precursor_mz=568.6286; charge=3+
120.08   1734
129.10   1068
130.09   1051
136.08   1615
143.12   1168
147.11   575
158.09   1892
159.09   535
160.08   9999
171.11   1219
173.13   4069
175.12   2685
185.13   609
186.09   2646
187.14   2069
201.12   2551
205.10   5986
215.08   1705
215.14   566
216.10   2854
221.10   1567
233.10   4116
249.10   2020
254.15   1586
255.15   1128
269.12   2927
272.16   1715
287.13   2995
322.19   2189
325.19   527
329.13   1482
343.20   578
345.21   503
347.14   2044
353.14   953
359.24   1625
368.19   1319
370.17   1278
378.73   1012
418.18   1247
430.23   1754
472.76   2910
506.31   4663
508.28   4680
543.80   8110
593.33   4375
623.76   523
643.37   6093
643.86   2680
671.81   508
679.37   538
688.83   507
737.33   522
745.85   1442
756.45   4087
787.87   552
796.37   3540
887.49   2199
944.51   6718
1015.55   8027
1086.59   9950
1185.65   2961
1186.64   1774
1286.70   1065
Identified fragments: 120.08 = imm. F; 143.12 = int(VA-CO); 158.09 = y1-NH3; 159.09 = y1-NH3 M+1; 171.11 = int(VA); 173.13 = int(TV-CO); 175.12 = y1; 185.13 = int(AL); 186.09 = int(NA); 201.12 = int(TV); 205.10 = a2; 215.08 = b2-H2O; 216.10 = int(TN); 233.10 = b2; 254.15 = int(ATV-H2O); 269.12 = int(TNA-H2O); 272.16 = int(ATV); 287.13 = int(TNA); 322.19 = y5^2; 329.13 = b3-H2O; 343.20 = int(ATVA); 347.14 = b3; 359.24 = y3; 378.73 = y6^2; 418.18 = b4; 472.76 = y8^2; 506.31 = y4; 508.28 = y9^2; 543.80 = y10^2; 593.33 = y11^2; 643.37 = y5; 643.86 = y12^2; 679.37 = y13^2; 756.45 = y6; 887.49 = y7; 944.51 = y8; 1015.55 = y9; 1086.59 = y10; 1185.65 = y11; 1286.70 = y12
Match: MTNATVAAGMIHFALR, 0.99
PTMs: none; Chemical formula: C74H122N22O20S2; Monoisotopic mass: 1702.8647 Da; Precursor mass error: -0.4 ppm; Intensity explained: 77%; Bond coverage: 13 of 15; Protein's organism: Paracoccus denitrificans; Neutral mass: 1702.864 Da; Stretches of unproven order: M1-T2, A14-L15

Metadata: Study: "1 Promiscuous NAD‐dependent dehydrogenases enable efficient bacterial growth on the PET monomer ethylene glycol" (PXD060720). Sample from Paracoccus denitrificans SD1. Recorded for this sample: material: cells. The digesting enzyme was trypsin. Tandem mass spectra were obtained on Orbitrap Exploris 480 by means of HCD fragmentation.